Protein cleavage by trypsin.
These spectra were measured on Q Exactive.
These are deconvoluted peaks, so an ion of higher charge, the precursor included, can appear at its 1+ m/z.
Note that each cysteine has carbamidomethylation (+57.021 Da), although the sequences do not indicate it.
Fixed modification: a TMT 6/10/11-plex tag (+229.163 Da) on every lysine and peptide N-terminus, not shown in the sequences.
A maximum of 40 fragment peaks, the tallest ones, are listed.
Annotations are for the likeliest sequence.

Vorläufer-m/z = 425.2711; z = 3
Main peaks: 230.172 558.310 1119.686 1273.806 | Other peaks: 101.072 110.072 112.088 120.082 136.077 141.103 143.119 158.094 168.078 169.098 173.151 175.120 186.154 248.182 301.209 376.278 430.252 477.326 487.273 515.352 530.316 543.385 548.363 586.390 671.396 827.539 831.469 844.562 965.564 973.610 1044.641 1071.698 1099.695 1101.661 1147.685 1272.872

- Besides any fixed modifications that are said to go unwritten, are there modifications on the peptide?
  No, there is none to report.

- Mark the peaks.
  y1 +R	175.120
y6	844.562
y7 +E	973.610
b1 +A	301.209
b2 +E	430.252
b3 +G	487.273
b4 +A	558.310
b5 +I	671.396
b7 +AK	1099.695
y1-NH3	158.094
y2-NH3	515.352
y3-NH3	586.390
y6-NH3	827.539
a4	530.316
a7	1071.698
prec	1273.806
immonium R-NH3	112.088
cleaved tag	230.172

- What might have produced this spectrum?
  AEGAIAKR (firm, 99%)

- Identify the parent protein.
  DctP family TRAP transporter solute-binding subunit (H16_A1328, Q0KC03), residues 335 to 342.